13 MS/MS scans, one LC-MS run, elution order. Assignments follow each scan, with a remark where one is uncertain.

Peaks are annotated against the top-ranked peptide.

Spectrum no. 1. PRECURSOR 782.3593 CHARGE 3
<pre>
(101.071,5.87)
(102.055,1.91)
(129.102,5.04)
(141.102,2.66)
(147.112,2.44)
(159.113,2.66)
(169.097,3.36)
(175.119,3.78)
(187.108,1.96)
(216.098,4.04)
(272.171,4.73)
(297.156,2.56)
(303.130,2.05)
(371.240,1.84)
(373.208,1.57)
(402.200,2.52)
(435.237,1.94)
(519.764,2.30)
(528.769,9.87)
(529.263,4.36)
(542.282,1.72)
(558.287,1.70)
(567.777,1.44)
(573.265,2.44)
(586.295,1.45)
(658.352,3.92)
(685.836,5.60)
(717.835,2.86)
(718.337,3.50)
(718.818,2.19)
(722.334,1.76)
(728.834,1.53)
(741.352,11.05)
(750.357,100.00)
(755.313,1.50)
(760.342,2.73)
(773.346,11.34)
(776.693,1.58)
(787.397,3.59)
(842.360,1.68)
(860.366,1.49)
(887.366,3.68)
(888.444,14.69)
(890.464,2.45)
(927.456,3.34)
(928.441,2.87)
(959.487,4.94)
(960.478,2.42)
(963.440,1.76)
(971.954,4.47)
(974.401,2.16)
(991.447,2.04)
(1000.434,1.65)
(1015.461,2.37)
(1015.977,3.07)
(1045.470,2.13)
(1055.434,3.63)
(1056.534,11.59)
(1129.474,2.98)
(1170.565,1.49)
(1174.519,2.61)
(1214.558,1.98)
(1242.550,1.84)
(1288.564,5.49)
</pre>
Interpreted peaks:
147.11	y1 +K
373.21	y3 +PE
658.35	y5 +ER
787.40	y6 +E
888.44	y7 +T
959.49	y8 +A
1056.53	y9 +P
528.77	y9^2
1170.57	y10 +N
971.95	y17^2
1015.46	y18^2 +S
187.11	b2 +VS
402.20	b4 +QS
1045.47	b10
1174.52	b11 +E
1288.56	b12 +N
728.83	b14^2 +PA
129.10	y1-H2O
519.76	y9-H2O^2
963.44	y17-NH3^2
169.10	b2-H2O
297.16	b3-H2O
159.11	a2
303.13	int(SQS)
101.07	Imm-Q
102.06	Imm-E
Putative peptide: VSQSPSKDSEENPATEERPEK with an M+1 precursor (90%)
Backbone bonds with an ion: 12 of 20
Protein match: Syntaxin-18 (STX18, Q9P2W9)
Position in protein: 186-206

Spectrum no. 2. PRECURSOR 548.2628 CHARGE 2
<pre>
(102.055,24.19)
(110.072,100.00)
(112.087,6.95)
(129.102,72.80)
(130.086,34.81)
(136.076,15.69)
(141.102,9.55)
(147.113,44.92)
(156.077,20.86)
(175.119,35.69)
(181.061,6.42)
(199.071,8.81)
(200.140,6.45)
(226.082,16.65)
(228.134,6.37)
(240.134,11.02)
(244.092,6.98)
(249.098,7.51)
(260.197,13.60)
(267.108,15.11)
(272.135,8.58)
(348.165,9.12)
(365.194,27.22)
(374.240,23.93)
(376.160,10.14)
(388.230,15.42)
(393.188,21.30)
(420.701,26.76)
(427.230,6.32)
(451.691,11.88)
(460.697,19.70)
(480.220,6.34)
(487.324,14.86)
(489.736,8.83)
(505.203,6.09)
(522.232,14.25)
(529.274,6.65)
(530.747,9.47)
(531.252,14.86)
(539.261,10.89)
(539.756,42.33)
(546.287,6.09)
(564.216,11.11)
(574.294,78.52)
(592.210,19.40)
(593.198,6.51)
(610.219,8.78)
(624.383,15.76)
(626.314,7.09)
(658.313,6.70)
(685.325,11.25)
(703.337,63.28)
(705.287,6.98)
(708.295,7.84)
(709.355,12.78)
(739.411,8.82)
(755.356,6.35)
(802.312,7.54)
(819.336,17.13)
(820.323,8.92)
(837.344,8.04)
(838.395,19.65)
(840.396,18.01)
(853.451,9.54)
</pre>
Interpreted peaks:
175.12	y1 +R
388.23	y3 +VN
574.29	y5 +GE
703.34	y6 +E
840.40	y7 +H
420.70	y7^2
393.19	b3 +(fo)-INH
522.23	b4 +E
708.30	b6 +GE
272.14	y2-NH3
685.33	y6-H2O
376.16	b3-NH3
505.20	b4-NH3
228.13	a2
365.19	a3
539.26	p-H2O^2
249.10	int(HE-H2O)
267.11	int(HE)
102.06	Imm-E
110.07	Imm-H
112.09	Imm-R-NH3
Putative peptide: (fo)-INHEGEVNR (85%)
Backbone bonds with an ion: 5 of 8

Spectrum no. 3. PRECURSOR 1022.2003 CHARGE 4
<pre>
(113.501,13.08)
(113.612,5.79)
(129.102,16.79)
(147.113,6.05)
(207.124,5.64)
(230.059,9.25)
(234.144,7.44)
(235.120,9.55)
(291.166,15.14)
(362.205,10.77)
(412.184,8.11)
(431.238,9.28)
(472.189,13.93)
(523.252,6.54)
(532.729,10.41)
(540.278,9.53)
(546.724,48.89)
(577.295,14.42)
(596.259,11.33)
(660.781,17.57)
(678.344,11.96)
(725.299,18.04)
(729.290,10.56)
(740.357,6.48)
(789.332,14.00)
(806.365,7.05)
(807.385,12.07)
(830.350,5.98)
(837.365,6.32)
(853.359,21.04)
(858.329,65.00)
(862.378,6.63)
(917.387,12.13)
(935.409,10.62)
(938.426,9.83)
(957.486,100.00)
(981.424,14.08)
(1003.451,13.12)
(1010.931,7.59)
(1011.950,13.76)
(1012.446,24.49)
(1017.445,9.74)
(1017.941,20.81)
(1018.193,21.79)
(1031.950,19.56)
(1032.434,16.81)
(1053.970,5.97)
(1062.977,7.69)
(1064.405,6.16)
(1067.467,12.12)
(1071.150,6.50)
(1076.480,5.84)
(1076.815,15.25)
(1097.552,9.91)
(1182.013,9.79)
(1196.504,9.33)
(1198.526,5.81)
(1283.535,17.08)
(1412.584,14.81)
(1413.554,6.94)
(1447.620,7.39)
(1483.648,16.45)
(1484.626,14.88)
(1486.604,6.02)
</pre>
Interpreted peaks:
147.11	y1 +K
234.14	y2 +S
291.17	y3 +G
362.21	y4 +A
577.30	y6 +SQ
678.34	y7 +T
807.39	y8 +E
938.43	y9 +M
1067.47	y10 +E
1196.50	y11 +E
1283.54	y12 +S
1412.58	y13 +E
806.37	y15^2 +KA
1011.95	y19^2
1182.01	y22^2 +Q(-nh3)QT
862.38	b14^2
1032.43	b17^2 +Q(-nh3)QT
129.10	y1-H2O
1003.45	y19-NH3^2
1053.97	y20-NH3^2
472.19	b4-H2O
729.29	b6-H2O
858.33	b7-H2O
546.72	b9-H2O^2
596.26	b10-H2O^2
660.78	b11-H2O^2
725.30	b12-H2O^2
789.33	b13-H2O^2
853.36	b14-H2O^2
1017.94	p-NH3^4
207.12	int(PH-CO)
235.12	int(PH)
412.18	int(PAEN)
540.28	int(PAENK)
1012.45	y19^2 M+1
1018.19	p-NH3^4 M+1
Putative peptide: M(ox)QVDQEEPHVEEQQQ(-nh3)QTPAENKAESEEMETSQAGSK (15%); else M(ox)QVDQEEPHVEEQQQQ(-nh3)TPAENKAESEEMETSQAGSK (15%)
These differ only in where the modification sits.

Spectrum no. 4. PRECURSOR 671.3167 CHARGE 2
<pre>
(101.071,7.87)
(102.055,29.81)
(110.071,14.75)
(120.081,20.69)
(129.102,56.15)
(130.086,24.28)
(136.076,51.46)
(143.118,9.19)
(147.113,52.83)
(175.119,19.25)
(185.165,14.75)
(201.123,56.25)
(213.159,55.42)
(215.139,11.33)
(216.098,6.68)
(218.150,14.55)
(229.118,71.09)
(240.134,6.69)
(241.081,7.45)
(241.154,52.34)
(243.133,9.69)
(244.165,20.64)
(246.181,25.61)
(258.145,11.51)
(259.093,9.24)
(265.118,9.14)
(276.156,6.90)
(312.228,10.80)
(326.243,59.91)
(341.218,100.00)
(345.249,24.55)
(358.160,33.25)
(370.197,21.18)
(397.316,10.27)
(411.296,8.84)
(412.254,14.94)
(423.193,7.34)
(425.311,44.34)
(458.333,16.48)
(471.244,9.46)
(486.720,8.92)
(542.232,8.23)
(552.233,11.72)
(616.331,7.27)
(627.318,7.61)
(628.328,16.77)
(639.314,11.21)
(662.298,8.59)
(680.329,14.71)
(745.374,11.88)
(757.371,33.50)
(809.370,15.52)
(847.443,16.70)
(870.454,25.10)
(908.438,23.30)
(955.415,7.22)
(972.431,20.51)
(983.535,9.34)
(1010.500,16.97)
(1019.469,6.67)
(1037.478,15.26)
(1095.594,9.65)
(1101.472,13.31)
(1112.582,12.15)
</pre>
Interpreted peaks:
147.11	y1 +K
276.16	y2 +E
423.19	y3 +M(ox)
552.23	y4 +E
680.33	y5 +K
809.37	y6 +E
972.43	y7 +Y
486.72	y7^2
1101.47	y8 +E
241.15	b2 +(fo)-IV
370.20	b3 +E
662.30	b5 +YE
129.10	y1-H2O
130.09	y1-NH3
258.15	y2-H2O
616.33	y5-CH4SO
745.37	y6-CH4SO
908.44	y7-CH4SO
955.42	y7-NH3
1037.48	y8-CH4SO
542.23	y8-H2O^2
213.16	a2
639.31	p-CH4SO^2
102.06	Imm-E
136.08	Imm-Y
Putative peptide: (fo)-IVEYEKEM(ox)EK (85%)
Backbone bonds with an ion: 8 of 9
Protein match: ATP synthase peripheral stalk subunit d, mitochondrial (ATP5PD, O75947)
Position in protein: 112-121

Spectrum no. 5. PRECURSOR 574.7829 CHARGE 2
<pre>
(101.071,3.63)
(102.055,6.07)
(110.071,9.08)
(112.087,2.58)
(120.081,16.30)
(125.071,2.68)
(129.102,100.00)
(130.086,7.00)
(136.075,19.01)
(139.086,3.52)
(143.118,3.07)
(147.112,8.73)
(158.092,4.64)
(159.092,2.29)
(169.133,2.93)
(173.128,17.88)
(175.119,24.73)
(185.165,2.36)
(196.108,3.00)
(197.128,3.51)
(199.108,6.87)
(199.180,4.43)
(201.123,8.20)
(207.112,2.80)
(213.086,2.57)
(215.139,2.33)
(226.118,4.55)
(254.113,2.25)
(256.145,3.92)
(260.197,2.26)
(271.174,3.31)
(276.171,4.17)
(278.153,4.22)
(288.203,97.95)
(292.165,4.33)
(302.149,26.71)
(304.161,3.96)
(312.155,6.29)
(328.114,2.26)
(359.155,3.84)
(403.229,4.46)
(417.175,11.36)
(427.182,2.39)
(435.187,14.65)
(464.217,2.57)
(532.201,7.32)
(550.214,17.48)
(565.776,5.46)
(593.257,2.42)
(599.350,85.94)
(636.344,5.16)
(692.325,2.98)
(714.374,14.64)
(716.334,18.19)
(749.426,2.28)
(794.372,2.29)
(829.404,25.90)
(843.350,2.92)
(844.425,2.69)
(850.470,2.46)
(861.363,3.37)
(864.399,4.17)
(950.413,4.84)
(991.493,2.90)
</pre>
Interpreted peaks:
175.12	y1 +R
288.20	y2 +L
403.23	y3 +D
599.35	y5 +PV
714.37	y6 +D
829.40	y7 +D
435.19	b3 +(fo)-YKD
550.21	b4 +D
861.36	b7 +PVD
158.09	y1-NH3
271.17	y2-NH3
302.15	b2-H2O
417.18	b3-H2O
532.20	b4-H2O
843.35	b7-H2O
292.17	a2
565.78	p-H2O^2
169.13	int(PV-CO)
197.13	int(PV)
213.09	int(DP)
312.16	int(DPV)
328.11	int(DDP)
359.16	int(KDD)
427.18	int(DDPV)
112.09	Imm-R-NH3
136.08	Imm-Y
Putative peptide: (fo)-YKDDPVDLR (90%)
Backbone bonds with an ion: 6 of 8
Protein match: Thyroid hormone receptor-associated protein 3 (THRAP3, Q9Y2W1)
Position in protein: 710-718

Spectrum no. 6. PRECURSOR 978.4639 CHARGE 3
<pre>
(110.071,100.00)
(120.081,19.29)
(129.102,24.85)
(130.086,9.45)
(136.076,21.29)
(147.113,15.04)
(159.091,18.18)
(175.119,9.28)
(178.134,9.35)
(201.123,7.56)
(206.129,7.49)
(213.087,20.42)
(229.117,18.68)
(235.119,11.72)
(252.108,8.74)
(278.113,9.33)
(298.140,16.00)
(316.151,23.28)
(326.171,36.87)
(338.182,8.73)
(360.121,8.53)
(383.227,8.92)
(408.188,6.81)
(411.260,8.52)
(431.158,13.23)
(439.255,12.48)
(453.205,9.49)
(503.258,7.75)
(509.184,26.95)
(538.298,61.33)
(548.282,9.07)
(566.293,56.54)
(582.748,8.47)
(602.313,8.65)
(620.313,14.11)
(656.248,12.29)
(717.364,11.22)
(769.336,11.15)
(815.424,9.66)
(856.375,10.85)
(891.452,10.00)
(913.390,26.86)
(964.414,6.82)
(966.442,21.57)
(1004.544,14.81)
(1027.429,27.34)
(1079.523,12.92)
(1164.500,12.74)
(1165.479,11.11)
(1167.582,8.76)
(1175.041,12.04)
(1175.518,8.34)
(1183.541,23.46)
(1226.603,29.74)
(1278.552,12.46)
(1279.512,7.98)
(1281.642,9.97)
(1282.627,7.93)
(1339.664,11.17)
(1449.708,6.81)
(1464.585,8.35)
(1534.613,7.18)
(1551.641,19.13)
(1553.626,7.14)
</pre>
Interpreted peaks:
147.11	y1 +K
408.19	y4 +SAC
229.12	b2 +LD
316.15	b3 +S
566.29	b5 +LH
891.45	b8 +PDL
1004.54	b9 +I
1167.58	b10 +Y
1281.64	b11 +N
129.10	y1-H2O
130.09	y1-NH3
1175.52	y21-H2O^2
298.14	b3-H2O
548.28	b5-H2O
201.12	a2
538.30	a5
326.17	int(PDL)
338.18	int(SLH)
439.26	int(PDLI)
453.21	int(DSLH)
602.31	int(PDLIY)
110.07	Imm-H
120.08	Imm-F
136.08	Imm-Y
159.09	Imm-W
Putative peptide: LDSLHPDLIYNVSWNHNGSLFCSACK (90%)
Backbone bonds with an ion: 9 of 25
Protein match: Coronin-1B (CORO1B, Q9BR76)
Position in protein: 171-196

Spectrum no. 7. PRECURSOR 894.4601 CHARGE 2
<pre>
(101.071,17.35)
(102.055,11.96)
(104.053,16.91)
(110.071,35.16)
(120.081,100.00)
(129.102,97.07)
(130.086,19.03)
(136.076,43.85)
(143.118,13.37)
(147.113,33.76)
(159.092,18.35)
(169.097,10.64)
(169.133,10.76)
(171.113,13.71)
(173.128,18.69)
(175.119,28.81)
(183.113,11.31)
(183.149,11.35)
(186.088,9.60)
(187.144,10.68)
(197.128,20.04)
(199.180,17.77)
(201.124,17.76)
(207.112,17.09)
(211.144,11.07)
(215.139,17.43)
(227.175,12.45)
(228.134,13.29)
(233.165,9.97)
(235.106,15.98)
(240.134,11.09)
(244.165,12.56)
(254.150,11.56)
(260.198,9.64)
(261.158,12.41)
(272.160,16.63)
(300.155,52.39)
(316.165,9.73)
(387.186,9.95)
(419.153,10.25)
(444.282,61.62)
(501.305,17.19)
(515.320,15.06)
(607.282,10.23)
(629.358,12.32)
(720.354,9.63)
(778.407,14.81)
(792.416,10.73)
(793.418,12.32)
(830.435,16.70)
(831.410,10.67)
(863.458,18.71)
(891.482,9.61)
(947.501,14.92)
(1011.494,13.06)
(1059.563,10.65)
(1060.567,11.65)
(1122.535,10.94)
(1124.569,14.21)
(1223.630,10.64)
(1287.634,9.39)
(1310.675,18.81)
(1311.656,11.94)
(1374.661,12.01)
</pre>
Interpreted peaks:
147.11	y1 +K
260.20	y2 +L
444.28	y4 +PS
515.32	y5 +A
793.42	y7 +YN(deam)
1011.49	y9 +M(ox)A
1124.57	y10 +L
1287.63	y11 +Y
1374.66	y12 +S
300.16	b3 +ADL
129.10	y1-H2O
130.09	y1-NH3
1060.57	y10-CH4SO
1223.63	y11-CH4SO
1310.68	y12-CH4SO
792.42	y14-NH3^2
272.16	a3
104.05	Imm-M
136.08	Imm-Y
Putative peptide: ADLISYLM(ox)AYN(deam)APSLK with an M+1 precursor (85%); else ADLISYLM(ox)AYNAPSLK with an M+2 precursor (5%)
A deamidated peptide is hard to tell from a heavier isotope of the unmodified one.
Backbone bonds with an ion: 10 of 15
Protein match: Tyrosyl-DNA phosphodiesterase 1 (TDP1, Q9NUW8)
Position in protein: 321-336

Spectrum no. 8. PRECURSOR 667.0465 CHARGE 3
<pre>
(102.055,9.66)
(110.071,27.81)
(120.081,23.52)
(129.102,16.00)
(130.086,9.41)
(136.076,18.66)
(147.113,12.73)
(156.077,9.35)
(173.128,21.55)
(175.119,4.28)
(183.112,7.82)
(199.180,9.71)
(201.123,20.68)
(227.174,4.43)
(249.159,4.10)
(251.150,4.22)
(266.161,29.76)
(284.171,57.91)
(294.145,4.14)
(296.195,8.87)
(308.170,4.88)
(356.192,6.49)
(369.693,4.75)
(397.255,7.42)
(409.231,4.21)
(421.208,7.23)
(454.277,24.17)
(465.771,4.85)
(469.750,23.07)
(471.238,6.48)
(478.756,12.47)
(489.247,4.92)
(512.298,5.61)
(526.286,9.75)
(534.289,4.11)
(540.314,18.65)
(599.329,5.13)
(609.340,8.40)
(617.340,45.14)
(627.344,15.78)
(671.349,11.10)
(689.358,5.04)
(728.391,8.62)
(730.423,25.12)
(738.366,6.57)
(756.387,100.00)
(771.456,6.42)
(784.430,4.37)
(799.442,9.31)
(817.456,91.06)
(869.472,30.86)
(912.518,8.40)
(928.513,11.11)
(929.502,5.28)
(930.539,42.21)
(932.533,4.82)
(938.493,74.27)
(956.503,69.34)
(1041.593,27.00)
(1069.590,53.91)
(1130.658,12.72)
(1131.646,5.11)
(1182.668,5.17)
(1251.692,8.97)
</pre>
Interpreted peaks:
147.11	y1 +K
284.17	y2 +H
397.26	y3 +I
454.28	y4 +G
617.34	y5 +Y
730.42	y6 +L
817.46	y7 +S
409.23	y7^2
930.54	y8 +L
465.77	y8^2
1130.66	y10 +SL
540.31	b4
627.34	b5 +S
756.39	b6 +E
869.47	b7 +L
956.50	b8 +S
478.76	b8^2
1069.59	b9 +L
1182.67	b10 +L
129.10	y1-H2O
130.09	y1-NH3
266.16	y2-H2O
799.44	y7-H2O
609.34	b5-H2O
369.69	b6-H2O^2
938.49	b8-H2O
469.75	b8-H2O^2
1251.69	b11-H2O
728.39	a6
928.51	a8
1041.59	a9
173.13	int(LS-CO)
183.11	int(LS-H2O)
199.18	int(LL-CO)
201.12	int(LS)
227.17	int(LL)
251.15	int(IH)
308.17	int(GIH)
421.21	int(SLYG)
471.24	int(YGIH)
102.06	Imm-E
110.07	Imm-H
136.08	Imm-Y
Putative peptide: (fo)-LRELSELSLLSLYGIHK (80%)

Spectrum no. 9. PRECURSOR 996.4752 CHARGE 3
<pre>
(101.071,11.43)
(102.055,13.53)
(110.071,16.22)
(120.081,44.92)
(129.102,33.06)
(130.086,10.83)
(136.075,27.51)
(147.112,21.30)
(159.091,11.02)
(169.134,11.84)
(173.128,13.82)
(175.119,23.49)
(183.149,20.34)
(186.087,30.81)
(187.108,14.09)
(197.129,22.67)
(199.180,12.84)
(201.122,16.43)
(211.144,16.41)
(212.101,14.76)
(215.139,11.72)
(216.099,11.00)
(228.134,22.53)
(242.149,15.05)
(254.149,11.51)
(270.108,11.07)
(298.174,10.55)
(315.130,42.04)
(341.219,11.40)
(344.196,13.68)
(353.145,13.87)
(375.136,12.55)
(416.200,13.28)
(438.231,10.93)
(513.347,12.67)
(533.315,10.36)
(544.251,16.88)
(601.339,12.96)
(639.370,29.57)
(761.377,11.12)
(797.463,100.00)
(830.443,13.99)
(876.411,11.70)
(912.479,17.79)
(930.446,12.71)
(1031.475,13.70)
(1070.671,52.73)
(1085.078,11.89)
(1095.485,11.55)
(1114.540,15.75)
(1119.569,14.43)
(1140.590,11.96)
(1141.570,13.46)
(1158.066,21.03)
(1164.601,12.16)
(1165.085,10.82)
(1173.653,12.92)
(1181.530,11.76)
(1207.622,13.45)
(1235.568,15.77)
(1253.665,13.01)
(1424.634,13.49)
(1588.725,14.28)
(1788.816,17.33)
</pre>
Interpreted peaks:
147.11	y1 +K
533.32	y5
1588.73	y13
1788.82	y15 +SL
930.45	y16^2 +A
1114.54	y20^2
1158.07	y21^2 +S
186.09	b2 +AN
315.13	b3 +E
129.10	y1-H2O
130.09	y1-NH3
298.17	int(ISP)
375.14	int(NEM)
102.06	Imm-E
120.08	Imm-F
136.08	Imm-Y
Putative peptide: ANEMNISPASLASLYEEDFKQ(deam)DMAALK (80%)

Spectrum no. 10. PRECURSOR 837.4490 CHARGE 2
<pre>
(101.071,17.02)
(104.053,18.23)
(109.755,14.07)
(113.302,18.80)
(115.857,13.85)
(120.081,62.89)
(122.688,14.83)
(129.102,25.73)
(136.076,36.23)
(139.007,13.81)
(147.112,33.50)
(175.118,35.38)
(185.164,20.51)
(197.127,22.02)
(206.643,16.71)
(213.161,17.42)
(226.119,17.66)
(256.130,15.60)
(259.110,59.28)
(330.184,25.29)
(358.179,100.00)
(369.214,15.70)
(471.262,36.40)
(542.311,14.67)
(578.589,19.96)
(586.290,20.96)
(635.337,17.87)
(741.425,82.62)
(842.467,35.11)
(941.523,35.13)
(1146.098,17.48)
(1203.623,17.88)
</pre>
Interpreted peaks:
175.12	y1 +R
741.43	y7
842.47	y8 +T
941.52	y9 +V
1203.62	y11 +DF
259.11	b2 +(fo)-VM
358.18	b3 +V
471.26	b4 +L
586.29	b5 +D
330.18	a3
185.16	int(VL-CO)
213.16	int(VL)
369.21	int(TPLG)
104.05	Imm-M
120.08	Imm-F
Putative peptide: (fo)-VMVLDFVTPTPLGTR (90%)
Backbone bonds with an ion: 8 of 14
Protein match: Thioredoxin reductase 1, cytoplasmic (TXNRD1, Q16881)
Position in protein: 188-202

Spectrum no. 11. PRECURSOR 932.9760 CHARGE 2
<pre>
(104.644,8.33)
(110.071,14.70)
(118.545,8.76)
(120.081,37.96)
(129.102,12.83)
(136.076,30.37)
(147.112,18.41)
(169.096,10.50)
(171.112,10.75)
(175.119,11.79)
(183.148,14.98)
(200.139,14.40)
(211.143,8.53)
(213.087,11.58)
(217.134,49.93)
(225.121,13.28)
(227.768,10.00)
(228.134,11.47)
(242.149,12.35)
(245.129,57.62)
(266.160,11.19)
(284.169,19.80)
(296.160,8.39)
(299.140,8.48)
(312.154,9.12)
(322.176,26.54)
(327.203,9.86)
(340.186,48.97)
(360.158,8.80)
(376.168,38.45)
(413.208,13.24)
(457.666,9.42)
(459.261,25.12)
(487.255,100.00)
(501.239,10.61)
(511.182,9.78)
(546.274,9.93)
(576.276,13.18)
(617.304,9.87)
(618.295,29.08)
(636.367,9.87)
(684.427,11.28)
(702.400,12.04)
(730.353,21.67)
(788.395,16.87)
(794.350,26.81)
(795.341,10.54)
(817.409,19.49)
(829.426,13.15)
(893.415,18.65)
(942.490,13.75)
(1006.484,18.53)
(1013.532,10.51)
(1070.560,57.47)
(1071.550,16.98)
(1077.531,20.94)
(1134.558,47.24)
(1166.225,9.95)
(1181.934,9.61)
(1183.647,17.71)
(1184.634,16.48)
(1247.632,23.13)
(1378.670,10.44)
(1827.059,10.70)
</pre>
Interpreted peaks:
147.11	y1 +K
284.17	y2 +H
413.21	y3 +E
576.28	y4 +Y
794.35	y6 +AM(ox)
893.42	y7 +V
1006.48	y8 +L
1077.53	y9 +A
1134.56	y10 +G
1247.63	y11 +L
1378.67	y12 +M
340.19	b3 +(fo)-LTP
487.26	b4 +F
618.30	b5 +M
788.40	b7 +LG
129.10	y1-H2O
266.16	y2-H2O
730.35	y6-CH4SO
1013.53	y9-CH4SO
1070.56	y10-CH4SO
1183.65	y11-CH4SO
225.12	b2-H2O
322.18	b3-H2O
459.26	a4
171.11	int(LG)
217.13	int(PF-CO)
242.15	int(LGA)
245.13	int(PF)
376.17	int(PFM)
511.18	int(AM(ox)YE)
546.27	int(PFMLG)
110.07	Imm-H
120.08	Imm-F
136.08	Imm-Y
Putative peptide: (fo)-LTPFMLGALVAM(ox)YEHK (90%)
Backbone bonds with an ion: 12 of 15
Protein match: Glucose-6-phosphate isomerase (GPI, P06744)
Position in protein: 482-497

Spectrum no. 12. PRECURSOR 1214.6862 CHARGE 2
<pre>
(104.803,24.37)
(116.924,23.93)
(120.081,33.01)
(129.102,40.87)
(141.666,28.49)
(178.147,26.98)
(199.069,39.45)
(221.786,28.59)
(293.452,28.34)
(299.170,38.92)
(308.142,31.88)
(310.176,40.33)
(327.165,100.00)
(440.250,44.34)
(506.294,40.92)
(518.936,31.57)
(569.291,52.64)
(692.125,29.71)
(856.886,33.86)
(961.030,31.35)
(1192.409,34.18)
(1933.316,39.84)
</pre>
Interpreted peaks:
310.18	y2 +YK
506.29	y4 +PV
327.17	b3 +(fo)-ANL
440.25	b4 +L
569.29	b5 +E
129.10	y1-H2O
299.17	a3
Putative peptide: (fo)-ANLLEIAPHLSAPLPIMLPVYK (35%)

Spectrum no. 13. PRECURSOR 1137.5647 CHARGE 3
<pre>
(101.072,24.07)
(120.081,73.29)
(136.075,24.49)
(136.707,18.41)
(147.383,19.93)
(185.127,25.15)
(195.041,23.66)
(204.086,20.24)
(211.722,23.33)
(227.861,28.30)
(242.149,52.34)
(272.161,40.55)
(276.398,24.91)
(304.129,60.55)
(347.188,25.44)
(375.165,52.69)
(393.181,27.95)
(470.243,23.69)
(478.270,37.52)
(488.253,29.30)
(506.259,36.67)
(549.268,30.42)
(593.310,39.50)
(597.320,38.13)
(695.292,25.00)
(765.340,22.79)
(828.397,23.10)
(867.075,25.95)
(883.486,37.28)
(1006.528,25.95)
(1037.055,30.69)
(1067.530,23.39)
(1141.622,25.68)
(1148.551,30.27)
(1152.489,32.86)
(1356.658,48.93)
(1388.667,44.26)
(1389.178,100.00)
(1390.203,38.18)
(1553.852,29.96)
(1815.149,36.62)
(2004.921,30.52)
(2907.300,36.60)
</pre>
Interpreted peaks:
347.19	y3 +AEK
549.27	y5 +AM
765.34	y7 +SE
1152.49	y10 +EEE
1388.67	y25^2
393.18	b4
506.26	b5 +L
304.13	b3-H2O
375.17	b4-H2O
488.25	b5-H2O
272.16	int(SAL)
597.32	int(PGTLLD)
101.07	Imm-Q
120.08	Imm-F
1389.18	y25^2 M+1
Putative peptide: FSSALQPGTLLDLLQVEGM(ox)KIEEESEAMAEK with an M+1 precursor (55%)

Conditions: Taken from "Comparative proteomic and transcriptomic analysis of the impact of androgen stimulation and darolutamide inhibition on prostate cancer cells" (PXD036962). Species of origin: Homo sapiens. Experimental condition: strain: VCaP; material: prostate cancer cell line. Proteolysis: trypsin. Fragmentation was carried out by HCD, with Q Exactive Plus as the instrument.